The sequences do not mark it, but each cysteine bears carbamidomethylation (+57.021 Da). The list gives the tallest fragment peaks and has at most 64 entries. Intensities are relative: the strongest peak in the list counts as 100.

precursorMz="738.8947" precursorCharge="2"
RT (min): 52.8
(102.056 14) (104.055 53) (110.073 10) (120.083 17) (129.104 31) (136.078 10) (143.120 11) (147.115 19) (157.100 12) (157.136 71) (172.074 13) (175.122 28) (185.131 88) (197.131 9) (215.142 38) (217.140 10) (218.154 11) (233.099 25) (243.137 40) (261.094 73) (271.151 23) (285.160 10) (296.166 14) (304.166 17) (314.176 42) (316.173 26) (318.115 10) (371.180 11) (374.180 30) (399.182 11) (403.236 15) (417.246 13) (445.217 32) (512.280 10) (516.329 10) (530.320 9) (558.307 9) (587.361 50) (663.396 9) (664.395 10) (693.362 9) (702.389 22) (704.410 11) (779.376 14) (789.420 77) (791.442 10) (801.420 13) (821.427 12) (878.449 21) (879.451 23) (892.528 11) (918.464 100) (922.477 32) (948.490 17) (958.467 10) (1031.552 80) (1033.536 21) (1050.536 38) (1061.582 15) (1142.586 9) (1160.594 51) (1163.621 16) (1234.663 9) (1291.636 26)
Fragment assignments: 175.12 -> y1 +R; 693.36 -> y5; 821.43 -> y6 +Q; 922.48 -> y7 +T; 1050.54 -> y8 +Q; 1163.62 -> y9 +I; 1234.66 -> y10 +A; 243.14 -> b2 +EL; 314.18 -> b3 +A; 296.17 -> b3-H2O; 102.06 -> a1; 215.14 -> a2; 120.08 -> imm(F)
Match: ELAIQTQEELFR (good)
Precursor mass error: +8.7 ppm
Bond coverage: 7 of 11
Neutral mass: 1475.775 Da
Residues the ladder does not order: E1-L2, E8-F11

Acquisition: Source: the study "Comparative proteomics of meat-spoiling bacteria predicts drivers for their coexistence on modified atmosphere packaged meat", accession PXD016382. Conditions of this sample: material: bacterial cells; medium: meat simulation medium; time: exponential growth phase. Peptides were produced with trypsin as the protease. Fragmentation was carried out by HCD, with Q Exactive HF-X as the instrument.